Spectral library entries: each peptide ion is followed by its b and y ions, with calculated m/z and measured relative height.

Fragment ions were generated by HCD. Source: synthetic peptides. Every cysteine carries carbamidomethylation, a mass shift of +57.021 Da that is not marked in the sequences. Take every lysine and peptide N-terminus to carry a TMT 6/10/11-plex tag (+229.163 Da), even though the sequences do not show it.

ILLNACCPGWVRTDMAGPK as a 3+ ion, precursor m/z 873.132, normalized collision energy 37
mz 343.25 abund 1.00 b1 / mz 376.28 abund 0.29 y1 / mz 456.34 abund 0.77 b2 / mz 473.33 abund 0.38 y2 / mz 530.35 abund 0.42 y3 / mz 569.42 abund 0.38 b3 / mz 601.39 abund 0.19 y4 / mz 683.47 abund 0.32 b4 / mz 695.38 abund 0.06 y10^2 / mz 732.43 abund 0.42 y5 /
mz 754.50 abund 0.24 b5 / mz 772.42 abund 0.25 y12^2 / mz 835.45 abund 0.08 b12^2 / mz 847.45 abund 0.10 y6 / mz 852.43 abund 0.17 y13^2 / mz 914.53 abund 0.18 b6 / mz 932.45 abund 0.09 y14^2 / mz 943.48 abund 0.23 b14^2 / mz 948.50 abund 0.12 y7 / mz 967.97 abund 0.13 y15^2 /
mz 1024.99 abund 0.16 y16^2 / mz 1073.03 abund 0.08 b17^2 / mz 1074.56 abund 0.17 b7 / mz 1081.53 abund 0.16 y17^2 / mz 1138.07 abund 0.29 y18^2 / mz 1228.64 abund 0.07 b9 / mz 1543.83 abund 0.06 y12

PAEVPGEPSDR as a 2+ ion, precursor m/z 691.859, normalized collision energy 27
mz 175.12 abund 0.79 y1 / mz 290.15 abund 0.02 y2 / mz 398.26 abund 0.12 b2 / mz 474.23 abund 1.00 y4 / mz 527.30 abund 0.46 b3 / mz 603.27 abund 0.02 y5 / mz 626.37 abund 0.67 b4 / mz 723.42 abund 0.02 b5 / mz 757.35 abund 0.45 y7 / mz 780.45 abund 0.03 b6 /
mz 856.42 abund 0.20 y8 / mz 909.49 abund 0.59 b7 / mz 985.46 abund 0.05 y9 / mz 1056.50 abund 0.04 y10 / mz 1208.60 abund 0.19 b10

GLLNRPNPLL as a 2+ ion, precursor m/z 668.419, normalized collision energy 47
mz 132.10 abund 0.03 y1 / mz 245.19 abund 0.20 y2 / mz 287.19 abund 0.52 b1 / mz 342.24 abund 0.37 y3 / mz 392.26 abund 0.11 b5^2 / mz 400.28 abund 1.00 b2 / mz 440.78 abund 0.03 b6^2 / mz 456.28 abund 0.03 y4 / mz 497.80 abund 0.07 b7^2 / mz 513.36 abund 0.62 b3 /
mz 546.33 abund 0.04 b8^2 / mz 553.33 abund 0.06 y5 / mz 602.87 abund 0.01 b9^2 / mz 627.40 abund 0.35 b4 / mz 709.44 abund 0.03 y6 / mz 823.48 abund 0.05 y7 / mz 880.56 abund 0.02 b6 / mz 936.56 abund 0.05 y8 / mz 994.60 abund 0.03 b7 / mz 1049.65 abund 0.02 y9

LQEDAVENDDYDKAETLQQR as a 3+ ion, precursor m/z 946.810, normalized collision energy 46
mz 175.12 abund 0.42 y1 / mz 303.18 abund 0.11 y2 / mz 343.25 abund 0.61 b1 / mz 431.24 abund 0.08 y3 / mz 471.31 abund 0.36 b2 / mz 544.32 abund 0.11 y4 / mz 600.36 abund 0.16 b3 / mz 601.86 abund 0.07 y8^2 / mz 645.37 abund 0.20 y5 / mz 715.38 abund 1.00 b4 /
mz 740.90 abund 0.02 y10^2 / mz 774.41 abund 0.07 y6 / mz 786.42 abund 0.38 b5 / mz 845.45 abund 0.09 y7 / mz 885.49 abund 0.10 b6 / mz 1014.53 abund 0.05 b7 / mz 1128.57 abund 0.02 b8 / mz 1202.71 abund 0.04 y8 / mz 1358.63 abund 0.02 b10

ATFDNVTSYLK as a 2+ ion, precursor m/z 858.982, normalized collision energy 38
mz 301.21 abund 0.62 b1 / mz 376.28 abund 1.00 y1 / mz 402.26 abund 0.46 b2 / mz 489.36 abund 0.46 y2 / mz 549.32 abund 0.16 b3 / mz 652.42 abund 0.26 y3 / mz 664.35 abund 0.97 b4 / mz 739.46 abund 0.33 y4 / mz 778.39 abund 0.56 b5 / mz 840.50 abund 0.45 y5 /
mz 877.46 abund 0.32 b6 / mz 939.57 abund 0.11 y6 / mz 978.51 abund 0.16 b7 / mz 1053.61 abund 0.26 y7 / mz 1065.54 abund 0.15 b8 / mz 1168.64 abund 0.10 y8 / mz 1228.60 abund 0.10 b9 / mz 1315.71 abund 0.07 y9 / mz 1341.69 abund 0.08 b10 / mz 1416.76 abund 0.07 y10

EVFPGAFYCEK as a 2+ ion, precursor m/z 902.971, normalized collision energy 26
mz 359.21 abund 0.29 b1 / mz 376.28 abund 0.19 y1 / mz 458.28 abund 0.52 b2 / mz 505.32 abund 0.06 y2 / mz 600.80 abund 0.13 y8^2 / mz 605.35 abund 1.00 b3 / mz 665.35 abund 0.11 y3 / mz 674.33 abund 0.13 y9^2 / mz 702.40 abund 0.03 b4 / mz 723.87 abund 0.01 y10^2 /
mz 759.42 abund 0.03 b5 / mz 828.41 abund 0.11 y4 / mz 830.46 abund 0.11 b6 / mz 975.48 abund 0.12 y5 / mz 977.53 abund 0.08 b7 / mz 1046.52 abund 0.05 y6 / mz 1103.54 abund 0.09 y7 / mz 1140.59 abund 0.05 b8 / mz 1200.59 abund 0.99 y8 / mz 1300.62 abund 0.02 b9 /
mz 1347.66 abund 0.32 y9 / mz 1429.67 abund 0.07 b10 / mz 1446.73 abund 0.16 y10

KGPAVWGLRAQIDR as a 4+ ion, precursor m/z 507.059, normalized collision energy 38
mz 175.12 abund 1.00 y1 / mz 290.15 abund 0.05 y2 / mz 294.22 abund 0.13 b1^2 / mz 322.73 abund 0.14 b2^2 / mz 371.25 abund 0.02 b3^2 / mz 379.72 abund 0.02 y6^2 / mz 403.23 abund 0.08 y3 / mz 406.77 abund 0.32 b4^2 / mz 456.31 abund 0.41 b5^2 / mz 464.77 abund 0.05 y8^2 /
mz 475.30 abund 0.10 b9^3 / mz 498.98 abund 0.03 b10^3 / mz 531.29 abund 0.10 y4 / mz 541.67 abund 0.16 b11^3 / mz 549.35 abund 0.12 b6^2 / mz 557.81 abund 0.10 y9^2 / mz 577.86 abund 0.39 b7^2 / mz 579.36 abund 0.06 b12^3 / mz 587.43 abund 0.02 b1 / mz 602.33 abund 0.22 y5 /
mz 617.71 abund 0.64 b13^3 / mz 634.40 abund 0.07 b8^2 / mz 691.39 abund 0.06 y12^2 / mz 719.90 abund 0.12 y13^2 / mz 812.00 abund 0.02 b11^2 / mz 871.51 abund 0.01 y7

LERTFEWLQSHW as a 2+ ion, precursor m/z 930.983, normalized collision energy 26
mz 205.10 abund 0.01 y1 / mz 342.16 abund 0.27 y2 / mz 343.25 abund 0.03 b1 / mz 429.19 abund 0.20 y3 / mz 472.30 abund 0.06 b2 / mz 557.25 abund 0.09 y4 / mz 628.40 abund 0.02 b3 / mz 652.86 abund 0.02 b8^2 / mz 670.33 abund 0.08 y5 / mz 716.89 abund 0.09 b9^2 /
mz 760.41 abund 0.15 b10^2 / mz 828.94 abund 1.00 b11^2 / mz 856.41 abund 0.11 y6 / mz 876.51 abund 0.03 b5 / mz 1005.56 abund 0.10 b6 / mz 1191.64 abund 0.04 b7 / mz 1304.72 abund 0.05 b8 / mz 1432.78 abund 0.08 b9 / mz 1519.81 abund 0.05 b10

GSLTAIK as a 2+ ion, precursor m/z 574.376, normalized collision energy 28
mz 287.19 abund 0.30 b1 / mz 374.22 abund 0.37 b2 / mz 376.28 abund 1.00 y1 / mz 487.31 abund 0.57 b3 / mz 489.36 abund 0.46 y2 / mz 560.40 abund 0.48 y3 / mz 588.36 abund 0.41 b4 / mz 659.39 abund 0.56 b5 / mz 661.44 abund 0.65 y4 / mz 772.48 abund 0.47 b6 /
mz 774.53 abund 0.19 y5 / mz 861.56 abund 0.16 y6

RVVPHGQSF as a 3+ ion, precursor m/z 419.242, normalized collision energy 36
mz 166.09 abund 0.81 y1 / mz 193.64 abund 0.22 b1^2 / mz 243.17 abund 0.10 b2^2 / mz 253.12 abund 0.21 y2 / mz 292.71 abund 0.37 b3^2 / mz 341.23 abund 0.86 b4^2 / mz 386.27 abund 0.13 b1 / mz 409.76 abund 0.88 b5^2 / mz 438.27 abund 1.00 b6^2 / mz 485.34 abund 0.09 b2 /
mz 502.30 abund 0.29 b7^2 / mz 584.41 abund 0.44 b3 / mz 681.46 abund 0.16 b4 / mz 818.52 abund 0.05 b5 / mz 875.54 abund 0.04 b6

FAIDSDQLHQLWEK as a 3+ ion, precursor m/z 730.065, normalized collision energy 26
mz 376.28 abund 0.17 y1 / mz 505.32 abund 0.33 y2 / mz 535.30 abund 0.33 y6^2 / mz 628.83 abund 0.50 b9^2 / mz 691.40 abund 0.67 y3 / mz 692.86 abund 1.00 b10^2 / mz 749.40 abund 0.67 b11^2 / mz 756.90 abund 0.17 y10^2 / mz 804.48 abund 0.50 y4 / mz 932.54 abund 0.33 y5 /
mz 1119.59 abund 0.17 b8

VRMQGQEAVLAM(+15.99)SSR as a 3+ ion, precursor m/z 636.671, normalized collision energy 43
mz 175.12 abund 0.52 y1 / mz 243.17 abund 0.10 b2^2 / mz 262.15 abund 0.19 y2 / mz 284.13 abund 0.02 y5^2 / mz 308.69 abund 0.03 b3^2 / mz 329.24 abund 0.08 b1 / mz 349.18 abund 0.16 y3 / mz 372.72 abund 0.05 b4^2 / mz 401.23 abund 0.09 b5^2 / mz 465.26 abund 0.17 b6^2 /
mz 485.34 abund 0.03 b2 / mz 529.78 abund 0.82 b7^2 / mz 565.30 abund 1.00 b8^2 / mz 567.26 abund 0.03 y5 / mz 614.84 abund 0.67 b9^2 / mz 671.38 abund 0.25 b10^2 / mz 680.34 abund 0.05 y6 / mz 706.90 abund 0.08 b11^2 / mz 801.46 abund 0.05 b5 / mz 929.52 abund 0.04 b6 /
mz 1058.56 abund 0.10 b7 / mz 1129.60 abund 0.07 b8 / mz 1228.67 abund 0.06 b9

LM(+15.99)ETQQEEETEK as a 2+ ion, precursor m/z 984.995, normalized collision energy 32
mz 343.25 abund 0.75 b1 / mz 376.28 abund 1.00 y1 / mz 490.29 abund 0.25 b2 / mz 505.32 abund 0.33 y2 / mz 606.37 abund 0.67 y3 / mz 619.33 abund 0.25 b3 / mz 720.38 abund 0.17 b4 / mz 735.41 abund 0.42 y4 / mz 848.44 abund 0.17 b5 / mz 864.45 abund 0.50 y5 /
mz 993.49 abund 0.33 y6 / mz 1105.54 abund 0.17 b7 / mz 1121.55 abund 0.25 y7 / mz 1234.58 abund 0.08 b8 / mz 1249.61 abund 0.25 y8 / mz 1350.66 abund 0.33 y9 / mz 1363.62 abund 0.17 b9 / mz 1479.70 abund 0.17 y10 / mz 1593.72 abund 0.08 b11 / mz 1626.74 abund 0.08 y11